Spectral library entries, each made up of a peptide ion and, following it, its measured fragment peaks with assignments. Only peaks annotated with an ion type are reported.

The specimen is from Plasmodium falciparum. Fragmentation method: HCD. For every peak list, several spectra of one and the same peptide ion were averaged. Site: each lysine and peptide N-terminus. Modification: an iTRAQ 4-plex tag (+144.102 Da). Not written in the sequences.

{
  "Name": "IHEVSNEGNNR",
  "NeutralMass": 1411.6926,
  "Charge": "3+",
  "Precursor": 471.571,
  "ions": [[102.055, 847, "imm E"], [110.072, 976, "imm H"], [145.109, 323, "whole tag"], [158.093, 128, "y1-NH3+"], [175.120, 425, "y1+"], [184.073, 146, "int(SN-H2O)"], [198.131, 277, "b2++"], [202.083, 166, "int(SN)"], [229.094, 134, "int(NN)"], [249.100, 163, "int(HE-H2O)"], [262.652, 786, "b3++"], [267.110, 183, "int(HE)"], [272.137, 204, "y2-NH3+"], [289.164, 252, "y2+"], [312.187, 211, "b4++"], [346.698, 209, "b5-H2O++"], [355.704, 118, "b5++"], [386.180, 117, "y3-NH3+"], [395.255, 659, "b2+"], [403.206, 151, "y3+"], [443.203, 118, "y4-NH3+"], [460.228, 1000, "y4+"], [524.298, 670, "b3+"], [571.262, 227, "y5-H2O+"], [589.272, 402, "y5+"], [686.289, 127, "y6-NH3+"], [703.316, 302, "y6+"], [773.323, 248, "y7-NH3+"], [790.348, 449, "y7+"]]
}
ID confidence: almost certain, 99%

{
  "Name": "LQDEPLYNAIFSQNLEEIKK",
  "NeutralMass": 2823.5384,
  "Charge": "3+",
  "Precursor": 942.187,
  "ions": [[136.076, 704, "imm Y"], [145.108, 300, "whole tag"], [158.093, 60, "int(NA-CO)"], [183.150, 93, "int(PL-CO)"], [186.088, 104, "int(NA)"], [211.145, 124, "int(PL)"], [228.135, 76, "int(NL)"], [230.199, 108, "a1+"], [258.193, 243, "b1+"], [261.159, 51, "int(IF)"], [278.114, 363, "int(YN)"], [291.216, 466, "y1+"], [338.754, 60, "y3++"], [349.151, 134, "int(YNA)"], [386.254, 120, "b2+"], [403.276, 59, "y4++"], [467.797, 53, "y5++"], [488.252, 131, "int(PLYN)"], [501.280, 737, "b3+"], [559.288, 251, "int(PLYNA)"], [563.414, 460, "y2+"], [581.360, 77, "y7++"], [602.329, 87, "a4+"], [630.323, 1000, "b4+"], [644.380, 54, "int(EEIK)"], [676.498, 232, "y3+"], [688.905, 107, "y9++"], [727.376, 137, "b5+"], [762.441, 146, "y10++"], [805.542, 241, "y4+"], [812.466, 74, "a6+"], [822.450, 66, "b6-H2O+"], [840.461, 889, "b6+"], [916.577, 69, "y5-H2O+"], [934.586, 293, "y5+"], [975.529, 61, "a7+"], [1003.524, 253, "b7+"], [1047.668, 169, "y6+"], [1098.122, 73, "y16++"], [1098.624, 112, "y16++ iso1"], [1117.567, 146, "b8+"], [1161.713, 187, "y7+"], [1188.604, 317, "b9+"], [1289.773, 52, "y8+"], [1301.690, 94, "b10+"], [1376.803, 193, "y9+"], [1523.872, 178, "y10+"]]
}
ID confidence: almost certain, 99%

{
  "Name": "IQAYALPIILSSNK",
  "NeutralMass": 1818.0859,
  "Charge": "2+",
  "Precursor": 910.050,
  "ions": [[136.076, 249, "imm Y"], [145.108, 423, "whole tag"], [230.198, 59, "a1+"], [258.193, 99, "b1+"], [273.204, 179, "y1-H2O+"], [291.215, 1000, "y1+"], [324.229, 81, "int(LPI)"], [386.253, 153, "b2+"], [405.258, 85, "y2+"], [429.295, 140, "a3+"], [457.290, 253, "b3+"], [492.290, 102, "y3+"], [579.323, 143, "y4+"], [592.359, 78, "a4+"], [620.353, 169, "b4+"], [691.391, 184, "b5+"], [805.491, 69, "y6+"], [1015.628, 111, "y8+"]]
}
ID confidence: almost certain, 99%

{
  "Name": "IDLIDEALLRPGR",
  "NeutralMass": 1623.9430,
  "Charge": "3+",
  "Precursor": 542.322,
  "ions": [[145.109, 605, "whole tag"], [155.081, 70, "int(PG)"], [157.108, 57, "y1-H2O+"], [157.133, 95, "int(AL-CO)"], [158.092, 88, "y1-NH3+"], [175.119, 456, "y1+"], [185.128, 71, "int(AL)"], [199.180, 182, "int(LI-CO)"], [201.124, 416, "int(DL-CO)"], [227.176, 97, "int(LI)"], [229.118, 383, "int(DL)"], [230.198, 123, "a1+"], [245.077, 118, "int(DE)"], [258.193, 148, "b1+"], [311.183, 98, "y3-H2O+"], [312.167, 225, "y3-NH3+"], [316.114, 125, "int(DEA)"], [329.193, 708, "y3+"], [356.235, 72, "y6++"], [373.220, 731, "b2+"], [391.754, 551, "y7++"], [429.199, 85, "int(IDEA)"], [447.270, 148, "y8-H2O++"], [456.275, 1000, "y8++"], [458.310, 97, "a3+"], [468.269, 203, "y4-NH3+"], [485.294, 64, "y4+"], [513.789, 141, "y9++"], [570.331, 256, "y10++"], [581.352, 377, "y5-NH3+"], [598.379, 68, "y5+"], [599.388, 167, "b4+"], [626.873, 532, "y11++"], [684.386, 519, "y12++"], [694.437, 172, "y6-NH3+"], [714.417, 367, "b5+"], [765.474, 119, "y7-NH3+"], [843.459, 148, "b6+"], [894.516, 73, "y8-NH3+"], [914.496, 79, "b7+"], [1026.571, 58, "y9+"]]
}
ID confidence: almost certain, 99%